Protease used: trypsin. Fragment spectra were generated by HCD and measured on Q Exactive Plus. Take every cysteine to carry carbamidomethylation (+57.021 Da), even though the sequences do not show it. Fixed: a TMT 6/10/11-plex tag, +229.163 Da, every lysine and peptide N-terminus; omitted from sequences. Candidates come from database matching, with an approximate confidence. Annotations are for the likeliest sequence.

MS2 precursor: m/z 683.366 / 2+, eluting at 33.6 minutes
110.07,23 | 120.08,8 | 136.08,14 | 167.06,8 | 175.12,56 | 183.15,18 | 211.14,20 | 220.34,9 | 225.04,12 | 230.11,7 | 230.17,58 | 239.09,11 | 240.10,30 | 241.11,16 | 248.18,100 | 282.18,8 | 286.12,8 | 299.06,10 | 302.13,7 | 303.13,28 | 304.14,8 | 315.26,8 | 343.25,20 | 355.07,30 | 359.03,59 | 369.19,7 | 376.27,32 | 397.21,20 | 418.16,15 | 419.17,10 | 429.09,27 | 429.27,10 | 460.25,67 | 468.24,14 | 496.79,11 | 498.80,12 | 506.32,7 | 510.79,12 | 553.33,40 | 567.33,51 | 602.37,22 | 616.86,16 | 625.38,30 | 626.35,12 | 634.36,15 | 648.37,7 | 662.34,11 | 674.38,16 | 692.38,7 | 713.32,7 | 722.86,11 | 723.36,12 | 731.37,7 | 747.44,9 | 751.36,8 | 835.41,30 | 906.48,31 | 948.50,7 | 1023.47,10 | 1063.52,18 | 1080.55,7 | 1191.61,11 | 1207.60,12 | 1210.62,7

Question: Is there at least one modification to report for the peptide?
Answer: No, nothing to report.

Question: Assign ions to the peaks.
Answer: 175.12 = y1 +R, 460.25 = y4 +LGD, 731.37 = y7 +GVD, 1023.47 = y9 +YE, 343.25 = b1 +L, 506.32 = b2 +Y, 692.38 = b4 +EG, 906.48 = b6 +VD, 1191.61 = b9 +LGD, 315.26 = a1, 136.08 = Y immonium, 230.17 = whole tag

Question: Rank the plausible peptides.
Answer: LYEGVDLGDR
How sure: very high, 99%

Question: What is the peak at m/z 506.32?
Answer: The peak at m/z 506.32 belongs to b2, i.e. the first 2 residues (LY), charge 1+.

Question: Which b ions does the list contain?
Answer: b1, b2, b4, b6 and b9.

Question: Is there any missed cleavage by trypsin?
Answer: There are none.

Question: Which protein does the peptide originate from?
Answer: DNA topoisomerase 1 (topA, A0ABX6NIU0), residues 287 to 296.